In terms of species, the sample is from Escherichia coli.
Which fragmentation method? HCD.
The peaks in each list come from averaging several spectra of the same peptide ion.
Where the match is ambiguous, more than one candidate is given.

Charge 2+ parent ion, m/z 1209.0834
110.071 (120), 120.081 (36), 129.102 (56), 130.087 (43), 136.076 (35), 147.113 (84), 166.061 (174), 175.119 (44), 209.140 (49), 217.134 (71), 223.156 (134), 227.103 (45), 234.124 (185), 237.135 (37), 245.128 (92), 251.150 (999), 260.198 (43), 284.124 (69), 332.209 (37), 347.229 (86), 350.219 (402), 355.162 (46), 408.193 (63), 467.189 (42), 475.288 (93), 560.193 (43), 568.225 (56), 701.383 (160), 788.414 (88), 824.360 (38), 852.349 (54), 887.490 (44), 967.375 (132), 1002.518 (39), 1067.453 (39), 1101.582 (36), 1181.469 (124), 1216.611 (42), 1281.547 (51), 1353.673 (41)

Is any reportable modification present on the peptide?
Yes, the peptide carries carbamidomethylation on C7.

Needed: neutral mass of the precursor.
Applying (m/z − 1.00728) × 2 yields 2416.152 Da.

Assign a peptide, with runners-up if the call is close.
LHVPFYC[Carbamidomethyl]FHDVDVSPEGASLK, 99%

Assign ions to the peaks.
110.071 = immonium H; 120.081 = immonium F; 129.102 = y1-H2O; 130.087 = y1-NH3; 136.076 = immonium Y; 147.113 = y1; 209.140 = int(HV-CO); 217.134 = int(PF-CO); 223.156 = a2; 227.103 = int(PE); 237.135 = int(HV); 245.128 = int(PF); 251.150 = b2; 260.198 = y2; 284.124 = int(PEG); 332.209 = b3-H2O; 347.229 = y3; 350.219 = b3; 355.162 = int(PEGA); 408.193 = int(PFY); 467.189 = int(HDVD); 475.288 = y5; 560.193 = int(C[Carbamidomethyl]FHD); 568.225 = int(PFYC[Carbamidomethyl]); 701.383 = y7; 788.414 = y8; 852.349 = int(PFYC[Carbamidomethyl]FH); 887.490 = y9; 1002.518 = y10; 1101.582 = y11; 1216.611 = y12; 1353.673 = y13

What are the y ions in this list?
y1, y2, y3, y5, y7, y8, y9, y10, y11, y12 and y13.